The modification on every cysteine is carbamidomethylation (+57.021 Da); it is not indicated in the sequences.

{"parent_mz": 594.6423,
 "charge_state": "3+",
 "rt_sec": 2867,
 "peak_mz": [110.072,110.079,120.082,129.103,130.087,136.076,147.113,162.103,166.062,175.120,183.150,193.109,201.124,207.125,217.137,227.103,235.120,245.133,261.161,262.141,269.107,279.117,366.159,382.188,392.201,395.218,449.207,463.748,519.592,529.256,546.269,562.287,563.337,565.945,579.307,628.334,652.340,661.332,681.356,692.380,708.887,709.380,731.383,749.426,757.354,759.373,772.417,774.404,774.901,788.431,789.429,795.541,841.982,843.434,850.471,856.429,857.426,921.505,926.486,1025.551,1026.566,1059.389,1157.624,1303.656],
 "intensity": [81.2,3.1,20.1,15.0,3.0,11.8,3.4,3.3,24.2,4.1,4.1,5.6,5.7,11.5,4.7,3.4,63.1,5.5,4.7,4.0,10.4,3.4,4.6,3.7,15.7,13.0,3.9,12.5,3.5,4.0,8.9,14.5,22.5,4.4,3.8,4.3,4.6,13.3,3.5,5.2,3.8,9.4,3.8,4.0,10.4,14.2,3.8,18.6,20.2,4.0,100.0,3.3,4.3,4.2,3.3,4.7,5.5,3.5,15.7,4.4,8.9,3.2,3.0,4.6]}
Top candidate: PHMLFMVHPEYRPK
Match confidence: almost certain, 99%
Mods: none
Theoretical neutral mass: 1780.8905 Da
Precursor mass error: +8.1 ppm
Taxon: Homo sapiens
Fragment assignments:
110.072	imm(H)
120.082	imm(F)
129.103	y1-18
130.087	y1-17
136.076	imm(Y)
147.113	y1
207.125	a2
217.137	int ML-28
227.103	int PE
235.120	b2
245.133	int ML
261.161	int LF
269.107	int HM
279.117	int FM
366.159	b3
392.201	int MLF
395.218	y6^2
463.748	y7^2
546.269	int PEYR
562.287	y13^3
563.337	y4
652.340	y10^2
692.380	y5
708.887	y11^2
757.354	b6
772.417	y6-17
774.404	y12^2
774.901	y12^2 13C
789.429	y6
856.429	b7
926.486	y7
1025.551	y8
1303.656	y10

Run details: Sample from Homo sapiens. Ion dissociation was performed by HCD.